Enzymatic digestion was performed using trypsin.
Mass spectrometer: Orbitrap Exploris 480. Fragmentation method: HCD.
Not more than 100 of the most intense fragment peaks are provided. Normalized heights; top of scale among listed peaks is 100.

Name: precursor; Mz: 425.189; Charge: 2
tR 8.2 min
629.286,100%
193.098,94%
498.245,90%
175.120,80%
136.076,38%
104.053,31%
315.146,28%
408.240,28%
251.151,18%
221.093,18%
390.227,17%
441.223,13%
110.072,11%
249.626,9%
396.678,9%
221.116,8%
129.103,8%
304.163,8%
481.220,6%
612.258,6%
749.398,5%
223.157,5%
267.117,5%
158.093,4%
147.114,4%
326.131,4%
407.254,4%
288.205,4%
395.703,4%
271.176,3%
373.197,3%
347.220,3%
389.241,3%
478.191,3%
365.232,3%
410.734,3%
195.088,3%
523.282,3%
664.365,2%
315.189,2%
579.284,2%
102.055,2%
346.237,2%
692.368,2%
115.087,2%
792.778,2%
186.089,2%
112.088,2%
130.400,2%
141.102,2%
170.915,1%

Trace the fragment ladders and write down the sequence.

Precursor neutral mass is 848.363 Da (m/z 425.189, charge state 2+).

y series, C-terminal end first, starting from the mass of water plus a proton (19.018):
y1 175.120: +156.102 = R
y2 304.163: +129.043 = E
y3 441.223: +137.060 = H
y4 498.245: +57.022 = G
y5 629.286: +131.041 = M
From the last y ion up to MH+: 220.08 = possibly G + Y

Putting the steps together: {220.08}MGHER. This is not a full sequence.

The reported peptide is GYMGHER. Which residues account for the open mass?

- GY: calculated 220.085, observed 220.08
Its calculated mass is 848.360 Da, and the precursor gives 848.363.

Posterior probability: 99%
Matched peaks:
102.055 imm(E)
104.053 imm(M)
110.072 imm(H)
112.088 imm(R-NH3)
136.076 imm(Y)
158.093 y1-NH3+
175.120 y1+
193.098 a2+
195.088 internal GH
221.093 b2+
249.626 y4++
304.163 y2+
315.146 y5++
326.131 internal MGH
396.678 y6++
441.223 y3+
481.220 y4-NH3+
498.245 y4+
612.258 y5-NH3+
629.286 y5+